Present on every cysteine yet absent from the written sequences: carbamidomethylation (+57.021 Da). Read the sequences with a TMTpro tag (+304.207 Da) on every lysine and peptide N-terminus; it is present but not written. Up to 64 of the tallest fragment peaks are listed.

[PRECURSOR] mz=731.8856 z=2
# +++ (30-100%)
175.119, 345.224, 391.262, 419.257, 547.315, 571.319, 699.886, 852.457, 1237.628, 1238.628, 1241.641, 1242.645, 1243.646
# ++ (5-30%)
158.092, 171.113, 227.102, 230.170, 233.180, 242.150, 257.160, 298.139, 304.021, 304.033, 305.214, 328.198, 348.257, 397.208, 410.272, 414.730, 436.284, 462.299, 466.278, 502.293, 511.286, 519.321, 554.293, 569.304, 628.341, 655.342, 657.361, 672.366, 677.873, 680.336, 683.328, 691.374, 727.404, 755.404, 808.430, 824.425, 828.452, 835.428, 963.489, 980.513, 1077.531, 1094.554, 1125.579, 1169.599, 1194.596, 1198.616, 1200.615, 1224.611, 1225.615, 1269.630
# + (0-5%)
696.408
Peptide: NQPM[Oxidation]TPEAVR
ID confidence: 99%
Lower-ranked matches: none
PTMs: oxidation on M4
Chemical formula: C55[13C]7H104N16[15N]2O20S
Monoisotopic mass: 1461.7571 Da
Precursor error: -0.3 ppm
Bonds covered: 6 of 9
Protein: Peroxisomal multifunctional enzyme type 2 (Hsd17b4, P97852)
Order not fixed by the main ion series: P3-M4, P6-E7, A8-V9
Peak labels:
| m/z | ion |
|---|---|
| 158.092 | y1-17 |
| 175.119 | y1 |
| 257.160 | y2-17 |
| 298.139 | internal PEA |
| 305.214 | tag ion |
| 328.198 | y3-17 |
| 345.224 | y3 |
| 391.262 | a1 |
| 397.208 | internal PEAV |
| 419.257 | b1 |
| 519.321 | a2 |
| 547.315 | b2 |
| 554.293 | y5-17 |
| 571.319 | y5 |
| 655.342 | y6-17 |
| 672.366 | y6 |
| 699.886 | parent-64^2 |
| 727.404 | b4-64 |
| 755.404 | y7-64 |
| 828.452 | b5-64 |
| 852.457 | y8-64 |
| 980.513 | y9-64 |
| 1125.579 | b8-64 |

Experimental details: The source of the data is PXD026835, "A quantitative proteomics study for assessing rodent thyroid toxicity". Taxon: Rattus norvegicus. Enzyme: trypsin. Recorded with HCD fragmentation (instrument: Q Exactive HF).